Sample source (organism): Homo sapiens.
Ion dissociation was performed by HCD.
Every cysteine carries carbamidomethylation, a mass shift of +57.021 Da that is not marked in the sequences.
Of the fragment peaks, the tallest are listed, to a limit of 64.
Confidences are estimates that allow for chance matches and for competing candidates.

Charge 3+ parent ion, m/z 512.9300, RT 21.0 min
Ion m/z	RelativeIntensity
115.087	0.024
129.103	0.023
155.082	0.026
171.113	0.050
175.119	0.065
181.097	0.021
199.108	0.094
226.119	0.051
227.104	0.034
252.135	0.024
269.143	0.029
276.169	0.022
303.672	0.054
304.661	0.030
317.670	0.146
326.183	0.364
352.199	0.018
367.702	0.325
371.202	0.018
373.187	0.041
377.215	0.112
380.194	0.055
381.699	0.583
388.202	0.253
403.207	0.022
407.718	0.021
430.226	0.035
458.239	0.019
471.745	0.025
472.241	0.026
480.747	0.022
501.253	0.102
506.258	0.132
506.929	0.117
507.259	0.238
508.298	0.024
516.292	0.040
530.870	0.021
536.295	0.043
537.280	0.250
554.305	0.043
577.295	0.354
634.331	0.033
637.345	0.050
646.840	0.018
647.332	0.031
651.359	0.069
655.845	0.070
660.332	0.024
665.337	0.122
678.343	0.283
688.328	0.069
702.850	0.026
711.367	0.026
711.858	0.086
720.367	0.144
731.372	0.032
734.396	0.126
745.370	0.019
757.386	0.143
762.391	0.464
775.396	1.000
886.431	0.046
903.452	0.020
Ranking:
1) PERPGPQPTAETTR: 0.90
Mods: none
Theoretical neutral mass: 1535.7692 Da
Bond coverage: 11 of 13
Measured neutral mass: 1535.768 Da
Residues whose order the peaks leave open: R3-G5
Peak annotations: {"775.396": "y7+", "381.699": "b7++", "762.391": "b7+", "577.295": "y5+", "678.343": "y6+", "388.202": "y7++", "537.280": "b5+", "507.259": "p-NH3+++", "317.670": "b6++", "720.367": "y13++", "757.386": "y7-H2O+", "506.258": "y4+", "734.396": "a7+", "506.929": "p-H2O+++", "377.215": "y3+", "199.108": "a2+", "711.858": "y13-NH3++", "655.845": "y12++", "175.119": "y1+", "380.194": "internal PGPQ", "226.119": "internal PQ", "886.431": "y8-NH3+", "373.187": "b7-NH3++", "430.226": "b8++", "227.104": "b2+", "634.331": "b6+", "647.332": "y12-NH3++", "269.143": "b5++", "155.082": "internal PG", "472.241": "b9-NH3++", "711.367": "y13-H2O++", "471.745": "b9-H2O++", "252.135": "internal PGP", "660.332": "y6-H2O+", "276.169": "y2+", "480.747": "b9++", "903.452": "y8+", "745.370": "b7-NH3+", "646.840": "y12-H2O++"}